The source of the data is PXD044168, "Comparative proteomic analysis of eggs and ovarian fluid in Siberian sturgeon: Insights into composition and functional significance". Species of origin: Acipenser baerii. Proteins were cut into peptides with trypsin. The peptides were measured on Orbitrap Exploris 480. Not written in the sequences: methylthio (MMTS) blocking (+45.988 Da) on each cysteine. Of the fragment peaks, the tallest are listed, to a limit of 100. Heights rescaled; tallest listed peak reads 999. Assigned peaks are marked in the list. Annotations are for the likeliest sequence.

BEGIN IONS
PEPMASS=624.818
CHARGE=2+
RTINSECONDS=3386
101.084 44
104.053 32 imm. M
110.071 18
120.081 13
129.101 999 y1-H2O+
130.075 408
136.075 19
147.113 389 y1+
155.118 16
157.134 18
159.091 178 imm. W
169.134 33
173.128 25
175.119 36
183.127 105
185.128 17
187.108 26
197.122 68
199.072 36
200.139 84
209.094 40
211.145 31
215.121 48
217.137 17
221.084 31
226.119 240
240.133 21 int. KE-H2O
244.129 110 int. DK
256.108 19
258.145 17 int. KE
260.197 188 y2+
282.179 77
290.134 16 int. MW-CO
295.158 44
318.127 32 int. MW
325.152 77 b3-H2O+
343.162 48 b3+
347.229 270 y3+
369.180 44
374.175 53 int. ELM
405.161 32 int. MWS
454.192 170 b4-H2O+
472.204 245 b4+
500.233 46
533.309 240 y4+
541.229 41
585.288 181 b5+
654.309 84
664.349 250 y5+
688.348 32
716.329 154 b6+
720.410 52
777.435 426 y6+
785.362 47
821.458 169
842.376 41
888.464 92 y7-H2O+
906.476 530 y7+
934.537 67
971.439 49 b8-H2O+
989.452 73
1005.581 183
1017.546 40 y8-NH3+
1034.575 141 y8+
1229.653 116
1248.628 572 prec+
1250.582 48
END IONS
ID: [+42.0106]-GDKELMWSLK
P(correct): 99%
Theoretical neutral mass: 1247.6220 Da; Bond coverage: 8 of 9; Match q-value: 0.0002; Source protein: Myotrophin (EOD39_4661, A0A444UHF5); Location: 2-11; Precursor neutral mass: 1247.621 Da